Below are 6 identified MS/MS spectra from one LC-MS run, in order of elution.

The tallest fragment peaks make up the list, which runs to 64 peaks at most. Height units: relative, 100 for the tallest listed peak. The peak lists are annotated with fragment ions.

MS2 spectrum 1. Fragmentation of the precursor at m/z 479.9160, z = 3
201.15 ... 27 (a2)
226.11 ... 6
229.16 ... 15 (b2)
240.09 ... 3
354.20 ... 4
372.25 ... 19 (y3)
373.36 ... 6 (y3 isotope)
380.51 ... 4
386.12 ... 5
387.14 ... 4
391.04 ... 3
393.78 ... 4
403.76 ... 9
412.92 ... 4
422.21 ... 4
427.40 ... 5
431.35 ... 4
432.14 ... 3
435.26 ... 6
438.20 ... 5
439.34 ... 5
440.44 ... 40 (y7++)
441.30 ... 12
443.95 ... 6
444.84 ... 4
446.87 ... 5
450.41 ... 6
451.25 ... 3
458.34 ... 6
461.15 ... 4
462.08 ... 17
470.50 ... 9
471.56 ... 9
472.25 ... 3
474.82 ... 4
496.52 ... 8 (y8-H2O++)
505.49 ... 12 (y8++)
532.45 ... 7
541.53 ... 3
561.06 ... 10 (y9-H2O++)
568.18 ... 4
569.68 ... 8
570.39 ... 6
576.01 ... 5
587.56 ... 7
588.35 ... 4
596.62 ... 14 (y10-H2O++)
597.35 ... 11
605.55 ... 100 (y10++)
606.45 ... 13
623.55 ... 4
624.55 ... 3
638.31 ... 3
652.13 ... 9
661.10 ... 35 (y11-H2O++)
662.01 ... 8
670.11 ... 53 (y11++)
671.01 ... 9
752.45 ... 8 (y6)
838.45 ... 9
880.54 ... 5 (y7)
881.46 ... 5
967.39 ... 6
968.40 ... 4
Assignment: VEAEEKENHPKK 0.99
PTMs: none | Formula: C61H100N18O22

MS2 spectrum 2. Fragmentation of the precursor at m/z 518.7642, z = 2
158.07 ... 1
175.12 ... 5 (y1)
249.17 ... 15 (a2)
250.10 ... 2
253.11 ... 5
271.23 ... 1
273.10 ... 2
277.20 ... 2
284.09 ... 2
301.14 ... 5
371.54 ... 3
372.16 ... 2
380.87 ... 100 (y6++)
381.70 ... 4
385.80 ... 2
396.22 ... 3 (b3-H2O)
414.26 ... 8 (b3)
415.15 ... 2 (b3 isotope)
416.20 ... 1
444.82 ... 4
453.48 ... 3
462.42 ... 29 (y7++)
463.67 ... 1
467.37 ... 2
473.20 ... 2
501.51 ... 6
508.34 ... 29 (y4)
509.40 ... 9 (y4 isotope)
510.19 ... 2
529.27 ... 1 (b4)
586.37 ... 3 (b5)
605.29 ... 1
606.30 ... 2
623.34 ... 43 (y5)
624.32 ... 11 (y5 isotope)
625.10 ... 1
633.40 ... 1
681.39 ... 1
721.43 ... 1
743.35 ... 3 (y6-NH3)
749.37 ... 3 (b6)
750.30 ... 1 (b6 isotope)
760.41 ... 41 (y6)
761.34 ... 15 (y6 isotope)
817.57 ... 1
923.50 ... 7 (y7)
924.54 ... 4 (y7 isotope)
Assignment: LYHDGYIR 0.99
PTMs: none | Formula: C48H69N13O13

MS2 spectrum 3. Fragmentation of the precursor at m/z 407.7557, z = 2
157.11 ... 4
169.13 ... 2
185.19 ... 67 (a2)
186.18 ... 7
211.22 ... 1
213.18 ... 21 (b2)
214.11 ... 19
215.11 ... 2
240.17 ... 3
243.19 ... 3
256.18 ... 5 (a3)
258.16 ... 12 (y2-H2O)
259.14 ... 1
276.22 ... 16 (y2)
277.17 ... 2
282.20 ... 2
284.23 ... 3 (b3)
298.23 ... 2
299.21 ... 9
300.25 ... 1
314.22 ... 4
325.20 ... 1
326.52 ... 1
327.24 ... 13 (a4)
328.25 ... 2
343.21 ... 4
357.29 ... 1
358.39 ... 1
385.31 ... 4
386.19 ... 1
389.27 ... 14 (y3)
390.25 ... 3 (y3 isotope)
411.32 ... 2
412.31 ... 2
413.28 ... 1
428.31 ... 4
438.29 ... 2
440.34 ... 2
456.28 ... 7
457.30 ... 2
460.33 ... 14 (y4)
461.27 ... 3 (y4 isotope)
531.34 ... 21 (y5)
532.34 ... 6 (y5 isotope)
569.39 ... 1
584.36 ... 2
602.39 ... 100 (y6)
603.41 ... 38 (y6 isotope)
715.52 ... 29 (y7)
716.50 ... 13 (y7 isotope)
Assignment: VLAAALEK 0.99
PTMs: none | Formula: C37H67N9O11

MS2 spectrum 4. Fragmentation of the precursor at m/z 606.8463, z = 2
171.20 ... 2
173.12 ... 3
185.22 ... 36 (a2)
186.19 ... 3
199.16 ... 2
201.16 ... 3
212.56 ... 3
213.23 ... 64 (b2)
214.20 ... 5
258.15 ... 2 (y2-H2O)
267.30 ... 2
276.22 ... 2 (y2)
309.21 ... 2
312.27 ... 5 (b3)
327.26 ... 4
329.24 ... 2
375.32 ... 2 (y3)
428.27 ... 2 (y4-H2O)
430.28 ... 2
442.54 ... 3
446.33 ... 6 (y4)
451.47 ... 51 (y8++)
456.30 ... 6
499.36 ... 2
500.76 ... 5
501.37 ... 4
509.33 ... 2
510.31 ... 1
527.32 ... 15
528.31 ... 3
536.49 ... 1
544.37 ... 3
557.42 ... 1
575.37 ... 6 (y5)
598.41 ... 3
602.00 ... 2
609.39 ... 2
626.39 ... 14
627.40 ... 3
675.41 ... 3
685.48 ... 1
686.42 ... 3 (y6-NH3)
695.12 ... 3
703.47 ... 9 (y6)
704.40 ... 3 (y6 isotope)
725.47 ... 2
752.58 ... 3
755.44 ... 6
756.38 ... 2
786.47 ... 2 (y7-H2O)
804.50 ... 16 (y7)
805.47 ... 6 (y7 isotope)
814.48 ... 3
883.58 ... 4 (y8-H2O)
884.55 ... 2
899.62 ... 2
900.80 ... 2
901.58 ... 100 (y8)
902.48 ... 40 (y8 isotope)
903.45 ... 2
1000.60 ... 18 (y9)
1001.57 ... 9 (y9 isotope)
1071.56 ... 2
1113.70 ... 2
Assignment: VLVPTQEAVEK 0.99
PTMs: none | Formula: C54H93N13O18

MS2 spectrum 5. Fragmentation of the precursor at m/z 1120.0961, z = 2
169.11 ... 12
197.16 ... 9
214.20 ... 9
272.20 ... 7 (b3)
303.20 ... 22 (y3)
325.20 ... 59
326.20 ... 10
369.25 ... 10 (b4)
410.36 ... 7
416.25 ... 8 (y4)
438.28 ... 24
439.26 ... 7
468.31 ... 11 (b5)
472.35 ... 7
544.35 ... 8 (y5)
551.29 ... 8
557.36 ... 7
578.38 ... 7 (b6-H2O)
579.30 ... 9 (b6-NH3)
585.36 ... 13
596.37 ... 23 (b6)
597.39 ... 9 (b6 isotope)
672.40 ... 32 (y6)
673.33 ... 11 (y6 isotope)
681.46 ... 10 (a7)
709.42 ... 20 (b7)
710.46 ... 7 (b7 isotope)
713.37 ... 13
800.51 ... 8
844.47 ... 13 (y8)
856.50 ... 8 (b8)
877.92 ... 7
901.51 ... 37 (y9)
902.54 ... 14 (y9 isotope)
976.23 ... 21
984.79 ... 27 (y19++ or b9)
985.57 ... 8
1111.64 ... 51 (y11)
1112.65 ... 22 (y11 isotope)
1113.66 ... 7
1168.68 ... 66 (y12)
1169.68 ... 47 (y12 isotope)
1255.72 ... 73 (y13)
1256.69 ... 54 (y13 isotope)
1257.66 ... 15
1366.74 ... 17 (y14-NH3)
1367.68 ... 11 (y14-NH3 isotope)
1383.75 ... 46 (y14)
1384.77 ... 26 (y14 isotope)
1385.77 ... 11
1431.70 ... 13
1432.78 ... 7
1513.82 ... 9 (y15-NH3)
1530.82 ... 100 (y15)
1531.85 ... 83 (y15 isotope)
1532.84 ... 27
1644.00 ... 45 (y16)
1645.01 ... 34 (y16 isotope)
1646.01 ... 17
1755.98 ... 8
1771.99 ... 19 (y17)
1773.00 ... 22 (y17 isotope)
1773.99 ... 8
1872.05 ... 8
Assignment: TGLPVQIFQSGPLGGDQQIGAR 0.99
PTMs: none | Formula: C98H159N29O31

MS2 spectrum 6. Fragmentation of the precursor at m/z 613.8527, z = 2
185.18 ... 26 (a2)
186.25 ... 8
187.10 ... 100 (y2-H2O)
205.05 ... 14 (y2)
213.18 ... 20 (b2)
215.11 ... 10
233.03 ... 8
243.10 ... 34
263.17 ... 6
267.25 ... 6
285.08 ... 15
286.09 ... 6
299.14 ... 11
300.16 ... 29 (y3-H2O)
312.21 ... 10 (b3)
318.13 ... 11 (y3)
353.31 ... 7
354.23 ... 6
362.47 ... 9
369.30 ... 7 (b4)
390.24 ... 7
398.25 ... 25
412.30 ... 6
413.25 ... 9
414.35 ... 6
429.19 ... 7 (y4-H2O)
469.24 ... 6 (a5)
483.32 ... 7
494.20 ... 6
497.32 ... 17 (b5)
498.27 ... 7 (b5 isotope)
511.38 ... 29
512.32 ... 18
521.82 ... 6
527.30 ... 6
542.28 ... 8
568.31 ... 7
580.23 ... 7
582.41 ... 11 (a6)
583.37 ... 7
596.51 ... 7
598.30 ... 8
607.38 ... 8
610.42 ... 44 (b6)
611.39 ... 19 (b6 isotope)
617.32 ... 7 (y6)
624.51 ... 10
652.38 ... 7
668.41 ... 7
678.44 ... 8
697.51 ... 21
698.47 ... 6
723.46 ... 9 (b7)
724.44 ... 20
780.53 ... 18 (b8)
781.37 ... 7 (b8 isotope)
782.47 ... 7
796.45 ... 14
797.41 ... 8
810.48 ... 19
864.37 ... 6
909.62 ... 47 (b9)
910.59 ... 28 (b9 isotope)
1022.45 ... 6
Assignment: VLVGQIIGEIEG 0.99
PTMs: none | Formula: C55H95N13O18

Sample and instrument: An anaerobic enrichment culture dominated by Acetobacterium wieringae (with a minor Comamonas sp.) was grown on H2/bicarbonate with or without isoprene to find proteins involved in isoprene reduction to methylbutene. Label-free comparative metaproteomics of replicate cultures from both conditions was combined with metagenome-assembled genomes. Sample details: organism: enrichment culture (Acetobacterium wieringae and Comamonas sp.); material: cells; medium: H2/bicarbonate minimal medium; treatment: no isoprene; time: 10 days. The protease here was trypsin. Acquisition: HCD on Orbitrap Fusion Lumos. Fragment tolerance: 0.5 m/z.